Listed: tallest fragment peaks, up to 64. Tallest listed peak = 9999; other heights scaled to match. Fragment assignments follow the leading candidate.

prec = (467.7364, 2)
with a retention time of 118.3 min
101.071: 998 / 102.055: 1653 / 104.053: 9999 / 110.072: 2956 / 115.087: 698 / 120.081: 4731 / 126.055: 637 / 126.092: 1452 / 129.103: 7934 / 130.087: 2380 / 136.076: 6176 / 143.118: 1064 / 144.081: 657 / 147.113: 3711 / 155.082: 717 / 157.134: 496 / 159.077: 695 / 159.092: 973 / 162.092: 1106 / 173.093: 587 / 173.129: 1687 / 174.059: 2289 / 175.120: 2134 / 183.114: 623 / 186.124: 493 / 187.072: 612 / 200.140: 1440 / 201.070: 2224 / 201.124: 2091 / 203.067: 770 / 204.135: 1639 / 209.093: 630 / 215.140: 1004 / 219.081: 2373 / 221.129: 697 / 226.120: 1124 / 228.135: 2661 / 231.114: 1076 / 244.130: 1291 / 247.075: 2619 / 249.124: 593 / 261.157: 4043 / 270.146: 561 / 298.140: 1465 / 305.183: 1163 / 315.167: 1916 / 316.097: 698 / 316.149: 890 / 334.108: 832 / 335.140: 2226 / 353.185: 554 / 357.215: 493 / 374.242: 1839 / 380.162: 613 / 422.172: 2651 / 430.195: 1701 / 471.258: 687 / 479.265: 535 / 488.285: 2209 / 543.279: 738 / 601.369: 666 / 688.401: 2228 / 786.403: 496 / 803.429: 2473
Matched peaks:
y1 +K 147.113
y2 +N 261.157
y3 +L 374.242
y4 +N 488.285
y5 +L 601.369
y6 +S 688.401
y7 +D 803.429
b2 +MD 247.075
b3 +S 334.108
y1-H2O 129.103
y1-NH3 130.087
y2-NH3 244.130
y3-NH3 357.215
y4-NH3 471.258
y7-NH3 786.403
b3-H2O 316.097
a2 219.081
internal-DSL-H2O 298.140
internal-SLN 315.167
internal-DSL 316.149
internal-DSLN 430.195
imm. M 104.053
What it could be:
1. MDSLNLNK, 99%
Chemical formula: C38H67N11O14S
Mass error: -0.8 ppm
Matched intensity: 48%
Backbone bonds with an ion: 7 of 7
Neutral mass: 933.458 Da
Order taken from the database: none

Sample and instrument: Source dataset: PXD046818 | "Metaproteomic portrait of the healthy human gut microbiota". Sample details: organism: human gut metagenome; material: feces; clinical group: healthy. The digestion used trypsin. Mass spectrometer: orbitrap. Fragmentation method: HCD.